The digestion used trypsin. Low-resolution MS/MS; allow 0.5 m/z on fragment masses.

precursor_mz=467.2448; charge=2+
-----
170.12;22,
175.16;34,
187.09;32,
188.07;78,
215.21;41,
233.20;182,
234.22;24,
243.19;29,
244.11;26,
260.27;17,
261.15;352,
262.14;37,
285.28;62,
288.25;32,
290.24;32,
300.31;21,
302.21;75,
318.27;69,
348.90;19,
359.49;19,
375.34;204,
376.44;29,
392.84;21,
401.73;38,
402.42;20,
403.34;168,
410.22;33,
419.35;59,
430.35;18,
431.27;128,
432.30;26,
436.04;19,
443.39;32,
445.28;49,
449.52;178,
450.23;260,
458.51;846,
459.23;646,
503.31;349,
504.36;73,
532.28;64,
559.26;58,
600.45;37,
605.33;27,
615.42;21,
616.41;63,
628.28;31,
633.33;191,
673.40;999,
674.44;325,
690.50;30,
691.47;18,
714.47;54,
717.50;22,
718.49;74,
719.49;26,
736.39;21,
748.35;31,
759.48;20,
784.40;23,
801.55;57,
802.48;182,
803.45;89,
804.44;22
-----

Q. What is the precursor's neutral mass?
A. Subtract 1.00728 from the m/z and multiply the result by 2: 932.475 Da.

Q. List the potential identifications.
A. [+42.0106]-MSGLQSLR [0.99]

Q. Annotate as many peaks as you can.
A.
y1 175.16
y2 288.25
y3 375.34
y4 503.31
y5 616.41
y6 673.40
b2 261.15
b3 318.27
b4 431.27
b5 559.26
b7 759.48
b6-18 628.28
a2 233.20
a3 290.24
p-18^2 458.51
y3 13C 376.44
b4 13C 432.30
y4 13C 504.36
y6 13C 674.44